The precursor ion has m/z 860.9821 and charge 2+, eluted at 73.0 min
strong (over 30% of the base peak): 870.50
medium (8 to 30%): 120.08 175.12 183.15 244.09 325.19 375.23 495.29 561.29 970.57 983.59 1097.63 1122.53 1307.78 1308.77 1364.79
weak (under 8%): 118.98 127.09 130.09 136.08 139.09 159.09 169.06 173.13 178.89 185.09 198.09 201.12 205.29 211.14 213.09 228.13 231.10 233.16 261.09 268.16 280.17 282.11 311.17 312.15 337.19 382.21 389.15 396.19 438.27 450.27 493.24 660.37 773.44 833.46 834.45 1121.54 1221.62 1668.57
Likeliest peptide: EGGLGPLNIPLVADVTR (very high)
Error: -1.3 ppm
Share of listed intensity explained: 63%
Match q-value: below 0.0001
Protein match: Peroxiredoxin-2 (PRDX2, A0A8C0TLA1)
Observed mass: 1719.950 Da
Ions assigned:
| m/z | ion |
|---|---|
| 175.12 | y1 |
| 375.23 | y3 |
| 561.29 | y5 |
| 660.37 | y6 |
| 870.50 | y8 |
| 983.59 | y9 |
| 1097.63 | y10 |
| 1307.78 | y12 |
| 1364.79 | y13 |
| 244.09 | b3 |
| 169.06 | b2-H2O |
| 396.19 | b5-H2O |
| 493.24 | b6-H2O |
| 173.13 | internal VT-CO |
| 183.15 | internal PL-CO |
| 201.12 | internal VT |
| 211.14 | internal PL |
| 228.13 | internal LN |
| 268.16 | internal LGP |
| 325.19 | internal PLN |
| 382.21 | internal GPLN |
| 438.27 | internal PLNI |
| 1308.77 | y12 isotope |

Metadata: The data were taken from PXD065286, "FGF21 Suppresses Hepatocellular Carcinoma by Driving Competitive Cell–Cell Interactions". The analysed material came from Canis lupus familiaris. Recorded for this sample: strain: MDCK; material: cells; genotype: FLAG-tagged ASK1 stable expression with tetracycline-inducible Scrib shRNA; extract: biotin switch, anti-FLAG immunoprecipitation of ASK1, trypsin digest. Digestion was done with trypsin. Run on Q Exactive.